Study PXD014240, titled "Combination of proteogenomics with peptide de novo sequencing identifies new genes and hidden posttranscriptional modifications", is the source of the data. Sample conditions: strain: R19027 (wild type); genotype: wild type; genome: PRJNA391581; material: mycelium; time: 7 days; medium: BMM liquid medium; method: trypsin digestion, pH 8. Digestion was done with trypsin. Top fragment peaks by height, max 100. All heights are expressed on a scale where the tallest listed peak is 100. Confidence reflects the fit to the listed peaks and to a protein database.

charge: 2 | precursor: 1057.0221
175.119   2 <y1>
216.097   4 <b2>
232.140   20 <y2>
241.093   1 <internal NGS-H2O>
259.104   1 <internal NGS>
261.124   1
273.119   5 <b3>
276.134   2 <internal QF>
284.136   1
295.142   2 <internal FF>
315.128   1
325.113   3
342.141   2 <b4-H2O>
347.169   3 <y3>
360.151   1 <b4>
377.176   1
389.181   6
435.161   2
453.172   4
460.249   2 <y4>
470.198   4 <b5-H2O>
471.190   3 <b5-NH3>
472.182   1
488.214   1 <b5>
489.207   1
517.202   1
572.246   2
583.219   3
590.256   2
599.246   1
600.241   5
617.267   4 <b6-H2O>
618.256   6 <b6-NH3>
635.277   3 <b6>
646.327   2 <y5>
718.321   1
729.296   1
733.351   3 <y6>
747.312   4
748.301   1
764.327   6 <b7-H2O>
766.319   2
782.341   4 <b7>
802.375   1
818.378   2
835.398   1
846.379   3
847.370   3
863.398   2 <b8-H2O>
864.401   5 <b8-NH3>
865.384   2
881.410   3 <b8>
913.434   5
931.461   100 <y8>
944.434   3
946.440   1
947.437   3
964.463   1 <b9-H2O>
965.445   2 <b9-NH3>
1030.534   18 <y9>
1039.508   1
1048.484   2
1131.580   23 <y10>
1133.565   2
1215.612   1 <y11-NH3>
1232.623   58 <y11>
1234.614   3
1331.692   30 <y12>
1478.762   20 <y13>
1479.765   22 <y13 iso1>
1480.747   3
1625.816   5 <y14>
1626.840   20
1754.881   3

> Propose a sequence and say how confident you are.
TNGSQFFVTTVPTSWLDGR, probability 0.99

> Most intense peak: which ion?
The ion observed at m/z 931.461 is y8. It represents the last 8 residues (PTSWLDGR), charge 1+.

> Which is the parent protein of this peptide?
Peptidyl-prolyl cis-trans isomerase (SMACR_01404, A0A8S8ZUD7), residues 162 to 180.